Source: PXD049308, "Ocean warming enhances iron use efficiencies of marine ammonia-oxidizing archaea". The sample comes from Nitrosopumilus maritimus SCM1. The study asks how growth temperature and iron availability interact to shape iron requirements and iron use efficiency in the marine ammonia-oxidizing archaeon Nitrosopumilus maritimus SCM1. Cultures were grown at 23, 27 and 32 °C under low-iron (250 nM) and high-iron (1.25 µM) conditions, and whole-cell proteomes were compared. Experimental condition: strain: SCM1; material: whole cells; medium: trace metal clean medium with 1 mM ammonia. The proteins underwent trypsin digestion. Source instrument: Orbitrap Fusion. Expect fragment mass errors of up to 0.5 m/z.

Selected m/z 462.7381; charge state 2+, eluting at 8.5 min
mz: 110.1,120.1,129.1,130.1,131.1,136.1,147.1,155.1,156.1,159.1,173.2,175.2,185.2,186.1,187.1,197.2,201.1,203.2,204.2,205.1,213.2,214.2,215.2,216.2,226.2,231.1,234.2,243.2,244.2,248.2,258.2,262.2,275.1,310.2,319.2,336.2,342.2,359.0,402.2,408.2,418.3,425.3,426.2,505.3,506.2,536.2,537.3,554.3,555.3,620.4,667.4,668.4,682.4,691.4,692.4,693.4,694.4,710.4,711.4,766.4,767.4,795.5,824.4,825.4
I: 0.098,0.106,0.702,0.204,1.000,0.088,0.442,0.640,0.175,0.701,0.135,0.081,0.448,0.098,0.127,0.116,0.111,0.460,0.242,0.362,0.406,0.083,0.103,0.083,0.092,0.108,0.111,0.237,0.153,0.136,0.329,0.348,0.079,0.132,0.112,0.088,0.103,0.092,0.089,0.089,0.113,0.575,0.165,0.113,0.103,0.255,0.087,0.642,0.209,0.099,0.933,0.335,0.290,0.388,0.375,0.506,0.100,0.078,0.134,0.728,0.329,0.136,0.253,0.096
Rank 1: SAVIEYDK (very strong)
PTMs: none
Formula: C41H65N9O15
Precursor error: +1.8 ppm
Matched intensity: 48%
Bonds covered: 6 of 7
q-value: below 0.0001
Species: Nitrosopumilus maritimus
Ion assignments: y1 = 147.1, y2 = 262.2, y3 = 425.3, y4 = 554.3, y5 = 667.4, y6 = 766.4, b2 = 159.1, b3 = 258.2, y1-H2O = 129.1, y3-NH3 = 408.2, y4-H2O = 536.2, a2 = 131.1, imm Y = 136.1, y3 isotope = 426.2, y4 isotope = 555.3, y5 isotope = 668.4, y6 isotope = 767.4